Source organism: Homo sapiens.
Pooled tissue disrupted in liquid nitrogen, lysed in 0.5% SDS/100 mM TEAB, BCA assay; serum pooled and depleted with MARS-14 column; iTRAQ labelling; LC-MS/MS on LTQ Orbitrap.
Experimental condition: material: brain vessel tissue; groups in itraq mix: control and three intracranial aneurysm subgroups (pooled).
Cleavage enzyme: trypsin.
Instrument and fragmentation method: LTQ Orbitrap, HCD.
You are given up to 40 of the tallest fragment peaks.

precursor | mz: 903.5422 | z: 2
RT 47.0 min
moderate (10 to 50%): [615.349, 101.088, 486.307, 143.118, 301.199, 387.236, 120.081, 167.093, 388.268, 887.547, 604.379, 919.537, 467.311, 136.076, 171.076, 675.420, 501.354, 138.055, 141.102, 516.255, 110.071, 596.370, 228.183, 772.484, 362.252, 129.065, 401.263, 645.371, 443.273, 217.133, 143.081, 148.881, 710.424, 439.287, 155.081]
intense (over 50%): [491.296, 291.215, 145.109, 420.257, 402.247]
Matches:
1. [+144.1021]-IEVEK[+144.1021]PFAIAK[+144.1021]E: 99%
PTMs: an iTRAQ 4-plex tag on the N-terminus, an iTRAQ 4-plex tag on K5 and an iTRAQ 4-plex tag on K11 | Chemical formula: C76[13C]9H140N17[15N]3O22 | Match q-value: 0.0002 | Protein match: Peptidyl-prolyl cis-trans isomerase B (PPIB, P23284) | Protein positions: 205-216 | Neutral mass: 1805.070 Da
Fragment matches:
mz,ion
420.26,y2
491.30,y3
604.38,y4
675.42,y5
919.54,y7
596.37,y8 2+
710.42,y10 2+
387.24,b2
486.31,b3
615.35,b4
887.55,b5
402.25,y2-H2O
772.48,internal PFAIAK[+144.1021]
120.08,Imm-F
145.11,whole tag